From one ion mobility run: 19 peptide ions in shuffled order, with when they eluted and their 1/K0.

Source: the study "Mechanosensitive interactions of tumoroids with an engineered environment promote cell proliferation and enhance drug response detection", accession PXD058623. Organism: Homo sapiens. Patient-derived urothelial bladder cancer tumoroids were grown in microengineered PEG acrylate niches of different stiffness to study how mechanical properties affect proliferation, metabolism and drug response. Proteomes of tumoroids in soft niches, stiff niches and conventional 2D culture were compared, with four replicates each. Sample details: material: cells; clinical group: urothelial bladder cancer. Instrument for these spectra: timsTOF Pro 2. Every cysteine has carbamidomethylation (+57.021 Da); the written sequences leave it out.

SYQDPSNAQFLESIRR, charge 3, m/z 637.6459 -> 1/K0 0.874, RT 26.5 min
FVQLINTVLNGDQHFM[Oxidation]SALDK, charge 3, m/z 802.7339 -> 1/K0 0.979, RT 38.3 min
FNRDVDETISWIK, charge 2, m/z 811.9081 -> 1/K0 1.052, RT 30.3 min
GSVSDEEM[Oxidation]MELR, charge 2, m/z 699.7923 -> 1/K0 0.919, RT 17.3 min
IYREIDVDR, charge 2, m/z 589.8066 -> 1/K0 0.877, RT 13.5 min
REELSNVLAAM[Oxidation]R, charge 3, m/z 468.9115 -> 1/K0 0.759, RT 19.3 min
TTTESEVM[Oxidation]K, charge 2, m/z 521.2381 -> 1/K0 0.784, RT 5.9 min
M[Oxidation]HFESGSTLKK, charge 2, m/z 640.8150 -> 1/K0 0.902, RT 6.7 min
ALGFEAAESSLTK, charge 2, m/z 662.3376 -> 1/K0 0.923, RT 28.5 min
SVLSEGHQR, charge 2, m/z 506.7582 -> 1/K0 0.835, RT 6.9 min
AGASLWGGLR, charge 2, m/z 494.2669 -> 1/K0 0.767, RT 29.3 min
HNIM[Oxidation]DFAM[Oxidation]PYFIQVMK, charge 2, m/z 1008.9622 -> 1/K0 1.149, RT 36.2 min
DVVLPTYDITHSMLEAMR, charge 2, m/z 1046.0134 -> 1/K0 1.195, RT 41.5 min
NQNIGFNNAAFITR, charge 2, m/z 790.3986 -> 1/K0 1.010, RT 29.9 min
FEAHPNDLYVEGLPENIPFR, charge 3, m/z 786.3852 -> 1/K0 0.922, RT 35.7 min
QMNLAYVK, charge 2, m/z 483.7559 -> 1/K0 0.822, RT 20.2 min
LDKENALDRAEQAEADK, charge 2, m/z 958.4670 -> 1/K0 1.134, RT 14.2 min
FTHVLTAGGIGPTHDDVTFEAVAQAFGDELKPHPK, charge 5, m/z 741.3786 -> 1/K0 0.949, RT 38.3 min
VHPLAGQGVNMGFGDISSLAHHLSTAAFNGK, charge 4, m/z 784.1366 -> 1/K0 1.012, RT 37.9 min